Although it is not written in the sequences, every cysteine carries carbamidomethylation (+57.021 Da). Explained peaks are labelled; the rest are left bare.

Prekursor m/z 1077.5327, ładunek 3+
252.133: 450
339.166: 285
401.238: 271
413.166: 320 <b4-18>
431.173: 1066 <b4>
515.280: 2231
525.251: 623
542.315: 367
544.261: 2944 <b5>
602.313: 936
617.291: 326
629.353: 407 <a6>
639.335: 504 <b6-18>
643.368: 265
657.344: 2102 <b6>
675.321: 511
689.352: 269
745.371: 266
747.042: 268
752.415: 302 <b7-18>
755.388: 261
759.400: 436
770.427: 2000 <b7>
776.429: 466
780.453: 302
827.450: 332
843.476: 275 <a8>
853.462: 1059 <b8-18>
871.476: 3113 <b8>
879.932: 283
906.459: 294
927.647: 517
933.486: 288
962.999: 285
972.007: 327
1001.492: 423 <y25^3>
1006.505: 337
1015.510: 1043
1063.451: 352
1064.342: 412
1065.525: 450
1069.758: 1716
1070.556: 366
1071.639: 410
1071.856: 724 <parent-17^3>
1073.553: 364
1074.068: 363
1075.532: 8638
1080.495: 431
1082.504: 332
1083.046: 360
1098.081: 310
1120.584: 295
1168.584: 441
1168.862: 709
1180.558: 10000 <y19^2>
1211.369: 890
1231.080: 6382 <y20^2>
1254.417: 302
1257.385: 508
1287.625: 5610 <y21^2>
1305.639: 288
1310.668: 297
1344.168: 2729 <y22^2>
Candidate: DLSDIIITPSPVM[+15.9949]FQEDHDVWNVQLFR
Probability: 0.60
Competing matches: none of these [0.40]

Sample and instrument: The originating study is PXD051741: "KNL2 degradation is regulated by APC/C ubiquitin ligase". Source species: Arabidopsis thaliana. Conditions of this sample: extract: IgG bead affinity purification, in-gel tryptic digest. The peptides result from digestion with trypsin. The mass spectrometer was maXis.